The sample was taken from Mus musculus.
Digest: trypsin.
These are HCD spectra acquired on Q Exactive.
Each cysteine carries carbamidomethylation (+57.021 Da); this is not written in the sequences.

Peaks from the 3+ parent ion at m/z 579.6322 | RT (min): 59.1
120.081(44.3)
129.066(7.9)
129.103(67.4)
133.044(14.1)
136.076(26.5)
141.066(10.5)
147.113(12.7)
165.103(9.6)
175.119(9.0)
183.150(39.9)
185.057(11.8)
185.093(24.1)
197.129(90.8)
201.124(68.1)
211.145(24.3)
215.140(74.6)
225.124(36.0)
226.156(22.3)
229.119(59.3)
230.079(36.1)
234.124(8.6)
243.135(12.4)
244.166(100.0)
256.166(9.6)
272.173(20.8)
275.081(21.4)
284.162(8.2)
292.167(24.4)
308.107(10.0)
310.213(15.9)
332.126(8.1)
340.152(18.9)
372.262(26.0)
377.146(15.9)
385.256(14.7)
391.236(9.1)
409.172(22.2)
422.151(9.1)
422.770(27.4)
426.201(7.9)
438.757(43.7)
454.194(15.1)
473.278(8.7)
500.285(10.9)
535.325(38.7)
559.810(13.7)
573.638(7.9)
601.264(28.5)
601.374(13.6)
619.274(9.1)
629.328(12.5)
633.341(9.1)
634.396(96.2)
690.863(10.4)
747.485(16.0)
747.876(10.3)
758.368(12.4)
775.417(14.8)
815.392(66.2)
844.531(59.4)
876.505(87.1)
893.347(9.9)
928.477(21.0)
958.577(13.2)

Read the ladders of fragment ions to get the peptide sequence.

The neutral mass of the precursor (m/z 579.6322, 3+) is 1735.875 Da.

y series, read from the C-terminus, beginning at water plus a proton (19.018):
y1 147.113: +128.095 = K
y2 244.166: +97.053 = P
y3 372.262: +128.096 = K
y4 535.325: +163.063 = Y
y5 634.396: +99.071 = V
y6 747.485: +113.089 = L/I
y7 844.531: +97.046 = P
y8 958.577: +114.046 = N
From the last y ion to the intact peptide (MH+): 778.31 = an unread stretch

b ions: N-terminus first, starting mass one proton (1.007):
b2 243.135: +242.128 = a mass that would fit E + L/I, or K + N
b 619.274: +376.139 = an unread stretch
b 893.347: +274.073 = a mass that would fit C(+57.02) + N

Between the cleavages of b 619.274 and y 958.577, by the precursor mass: 160.04 = C(+57.02)

Putting the steps together: [242.128][376.139]CNPLVYKPK. This is not a full sequence. Any L could be I.

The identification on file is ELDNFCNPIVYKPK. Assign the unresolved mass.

EL weighs 242.127, for the gap of 242.128.
DNF weighs 376.138, for the gap of 376.139.
Calculated mass 1735.860 Da; observed 1735.875 Da.

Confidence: 0.99
Explained peaks:
- 147.113: y1
- 244.166: y2
- 372.262: y3
- 535.325: y4
- 634.396: y5
- 747.485: y6
- 844.531: y7
- 422.770: y7++
- 958.577: y8
- 559.810: y9++
- 633.341: y10++
- 747.876: y12++
- 243.135: b2
- 619.274: b5
- 893.347: b7
- 129.103: y1-H2O
- 226.156: y2-H2O
- 225.124: b2-H2O
- 340.152: b3-H2O
- 454.194: b4-H2O
- 601.264: b5-H2O
- 215.140: a2
- 183.150: internal-PI-CO
- 201.124: internal-LD-CO
- 211.145: internal-PI
- 229.119: internal-LD
- 230.079: internal-DN
- 275.081: internal-CN
- 292.167: internal-YK
- 308.107: internal-FC
- 310.213: internal-PIV
- 377.146: internal-DNF
- 391.236: internal-VYK
- 422.151: internal-NFC
- 473.278: internal-PIVY
- 601.374: internal-PIVYK
- 120.081: imm F
- 133.044: imm C(cam)
- 136.076: imm Y